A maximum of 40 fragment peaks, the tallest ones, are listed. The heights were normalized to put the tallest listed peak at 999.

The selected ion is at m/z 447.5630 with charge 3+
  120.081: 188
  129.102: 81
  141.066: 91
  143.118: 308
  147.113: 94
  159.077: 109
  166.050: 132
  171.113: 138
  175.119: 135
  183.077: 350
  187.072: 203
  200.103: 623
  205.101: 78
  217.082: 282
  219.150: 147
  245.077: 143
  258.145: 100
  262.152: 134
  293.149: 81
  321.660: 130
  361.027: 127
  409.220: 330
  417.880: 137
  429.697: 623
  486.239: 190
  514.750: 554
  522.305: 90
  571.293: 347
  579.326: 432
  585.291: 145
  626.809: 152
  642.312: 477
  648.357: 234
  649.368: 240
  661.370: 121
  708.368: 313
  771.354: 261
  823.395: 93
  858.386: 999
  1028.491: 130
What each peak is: y1 +R 175.119, y2 +S 262.152, y4 +HW 585.291, y4++ 293.149, y5 +G 642.312, y5++ 321.660, y6 +E 771.354, y7 +S 858.386, y7++ 429.697, y8++ +I 486.239, y9 +G 1028.491, y9++ 514.750, y10++ +L 571.293, b2 +AQ 200.103, y11-NH3++ 626.809, b2-NH3 183.077, LG-CO internal 143.118, EG-CO internal 159.077, LG internal 171.113, EG internal 187.072, SE internal 217.082, GIS internal 258.145
Peptide call: AQLGISEGHWSR (99%)
Modifications: none; Monoisotopic mass: 1339.6633 Da; Precursor error: +2.9 ppm; Matched intensity: 68%; Backbone bonds with an ion: 9 of 11; Source protein: Thrombomodulin (Thbd, A0A8C2LUW1); Residues: 226-237; Organism: Cricetulus griseus; Stretches of unproven order: A1-Q2, H9-W10

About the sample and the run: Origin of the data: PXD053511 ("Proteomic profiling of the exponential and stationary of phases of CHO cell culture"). The sample was prepared from Cricetulus griseus. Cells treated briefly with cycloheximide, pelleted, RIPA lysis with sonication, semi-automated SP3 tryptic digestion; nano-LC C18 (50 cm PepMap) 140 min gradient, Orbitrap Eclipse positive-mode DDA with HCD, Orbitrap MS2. The sample: strain: CHO-K1GS (non-antibody producing); material: cell pellet; medium: CD FortiCHO with 4 mM L-glutamine; treatment: cycloheximide before harvest; dose: 100 µg/ml for 5 min; time: 96 h (exponential phase). The protein sample was treated with trypsin for digestion. Fragmentation: HCD; instrument: Orbitrap Eclipse.